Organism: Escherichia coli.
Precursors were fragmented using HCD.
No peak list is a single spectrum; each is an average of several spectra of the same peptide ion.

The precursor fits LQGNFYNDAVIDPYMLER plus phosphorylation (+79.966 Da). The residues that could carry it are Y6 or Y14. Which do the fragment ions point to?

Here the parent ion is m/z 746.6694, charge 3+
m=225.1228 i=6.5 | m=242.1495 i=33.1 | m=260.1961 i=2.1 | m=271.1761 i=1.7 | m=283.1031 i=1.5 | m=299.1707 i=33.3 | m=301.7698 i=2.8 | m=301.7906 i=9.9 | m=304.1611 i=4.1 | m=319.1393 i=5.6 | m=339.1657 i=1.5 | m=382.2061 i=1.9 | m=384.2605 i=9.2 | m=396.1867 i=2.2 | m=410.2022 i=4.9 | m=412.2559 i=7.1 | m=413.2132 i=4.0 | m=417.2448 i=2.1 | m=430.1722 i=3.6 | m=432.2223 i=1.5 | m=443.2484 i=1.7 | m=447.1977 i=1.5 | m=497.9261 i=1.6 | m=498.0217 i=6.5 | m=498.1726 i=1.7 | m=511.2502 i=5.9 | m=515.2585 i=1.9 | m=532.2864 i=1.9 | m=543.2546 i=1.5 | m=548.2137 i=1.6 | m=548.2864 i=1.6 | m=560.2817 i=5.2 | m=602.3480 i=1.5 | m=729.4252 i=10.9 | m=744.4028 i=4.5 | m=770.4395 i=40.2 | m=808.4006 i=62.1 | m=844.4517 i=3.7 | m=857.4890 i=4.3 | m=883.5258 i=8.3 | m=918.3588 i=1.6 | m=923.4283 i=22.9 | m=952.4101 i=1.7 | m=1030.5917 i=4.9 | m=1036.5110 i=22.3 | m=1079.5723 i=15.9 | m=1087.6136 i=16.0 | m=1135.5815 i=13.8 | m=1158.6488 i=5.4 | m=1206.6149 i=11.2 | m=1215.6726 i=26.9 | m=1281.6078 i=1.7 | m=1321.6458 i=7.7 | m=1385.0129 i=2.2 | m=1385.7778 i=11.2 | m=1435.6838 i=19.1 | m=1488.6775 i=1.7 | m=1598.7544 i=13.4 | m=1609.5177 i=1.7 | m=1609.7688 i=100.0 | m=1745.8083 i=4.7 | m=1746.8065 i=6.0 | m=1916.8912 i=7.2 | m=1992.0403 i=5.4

The modification is placed on Y6, which gives LQGNFY(ph)NDAVIDPYMLER. The ions y6 at 808.4006, y7 at 923.4283 and y8 at 1036.5110 fit Y6 and not Y14.

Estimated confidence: 99%
Peaks accounted for: b2-NH3 (225.1228), b2 (242.1495), a3 (271.1761), b3 (299.1707), y2 (304.1611), internal-GNF (319.1393), b4-NH3 (396.1867), b4 (413.2132), y3 (417.2448), internal-QGNF (447.1977), a5 (532.2864), b5-NH3 (543.2546), y4 (548.2864), b5 (560.2817), y6 (808.4006), y7 (923.4283), y8 (1036.5110), y9 (1135.5815), y10 (1206.6149), y11 (1321.6458), y12 (1435.6838)